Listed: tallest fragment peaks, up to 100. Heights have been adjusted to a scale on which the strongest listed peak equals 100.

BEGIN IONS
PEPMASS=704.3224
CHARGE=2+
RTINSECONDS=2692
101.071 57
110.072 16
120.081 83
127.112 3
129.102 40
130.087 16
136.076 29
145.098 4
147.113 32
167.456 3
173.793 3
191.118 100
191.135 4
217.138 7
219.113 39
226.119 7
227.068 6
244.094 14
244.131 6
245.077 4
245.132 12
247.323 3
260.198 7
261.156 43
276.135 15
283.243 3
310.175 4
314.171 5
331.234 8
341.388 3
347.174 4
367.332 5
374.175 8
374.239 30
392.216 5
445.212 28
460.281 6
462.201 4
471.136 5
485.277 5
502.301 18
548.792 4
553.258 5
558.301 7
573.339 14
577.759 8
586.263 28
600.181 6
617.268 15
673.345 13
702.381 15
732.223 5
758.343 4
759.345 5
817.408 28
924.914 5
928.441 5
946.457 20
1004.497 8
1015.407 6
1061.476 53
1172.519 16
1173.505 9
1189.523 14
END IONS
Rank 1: AFQDEDEAQLNK
Posterior probability: 0.99
Mods: none
Calculated monoisotopic mass: 1406.6314 Da
Precursor error: -0.8 ppm
Share of listed intensity explained: 72%
Cleavages seen: 10 of 11
Protein: Chromatin assembly factor 1 subunit B (CHAF1B, Q13112)
Protein positions: 105-116
Organism: Homo sapiens
Precursor neutral mass: 1406.630 Da
Stretches of unproven order: A1-F2
Fragment ions: 147.113 is y(1); 261.156 is y(2); 374.239 is y(3); 502.301 is y(4); 573.339 is y(5); 702.381 is y(6); 817.408 is y(7); 946.457 is y(8); 1061.476 is y(9); 1189.523 is y(10); 219.113 is b(2); 347.174 is b(3); 462.201 is b(4); 129.102 is y(1)-H2O; 130.087 is y(1)-NH3; 244.131 is y(2)-NH3; 485.277 is y(4)-NH3; 928.441 is y(8)-H2O; 1172.519 is y(10)-NH3; 586.263 is y(10)-H2O++; 191.118 is a(2); 227.068 is internal-DE-H2O; 244.094 is internal-QD; 245.077 is internal-DE; 276.135 is internal-FQ; 101.071 is imm(Q); 120.081 is imm(F)

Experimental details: Organism(s): Homo sapiens. Sample conditions: material: peripheral blood mononuclear cell nuclear extract; treatment: none (nuclear proteome); extract: nuclear extract, FASP digest; method: label-free, SAX fractionation; fraction: SAX pH 6. For these spectra the fragmentation method was HCD.